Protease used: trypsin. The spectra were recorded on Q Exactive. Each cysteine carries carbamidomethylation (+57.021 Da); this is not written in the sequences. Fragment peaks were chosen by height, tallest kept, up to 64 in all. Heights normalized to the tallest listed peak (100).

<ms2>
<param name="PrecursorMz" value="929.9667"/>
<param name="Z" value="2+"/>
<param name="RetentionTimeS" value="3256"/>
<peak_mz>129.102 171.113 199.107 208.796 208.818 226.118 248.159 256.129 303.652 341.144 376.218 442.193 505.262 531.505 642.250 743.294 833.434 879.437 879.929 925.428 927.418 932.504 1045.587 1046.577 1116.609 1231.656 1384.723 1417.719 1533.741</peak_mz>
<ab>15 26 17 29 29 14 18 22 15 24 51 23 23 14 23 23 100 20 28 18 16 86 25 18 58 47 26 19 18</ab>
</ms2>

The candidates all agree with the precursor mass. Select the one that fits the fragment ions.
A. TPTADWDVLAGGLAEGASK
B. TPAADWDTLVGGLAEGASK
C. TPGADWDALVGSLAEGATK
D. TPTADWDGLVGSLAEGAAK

C, that is, TPGADWDALVGSLAEGATK.

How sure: very strong
Identified fragments: 833.434 y9, 932.504 y10, 376.218 y4, 1231.656 y13, 171.113 a2, 1045.587 y11, 341.144 PGAD internal, 642.250 PGADWD internal, 442.193 b5, 743.294 b7, 505.262 y5, 256.129 b3, 879.437 y18(2+), 1417.719 y14, 248.159 y2, 199.107 b2, 927.418 b9, 129.102 y1-H2O, 226.118 PGA internal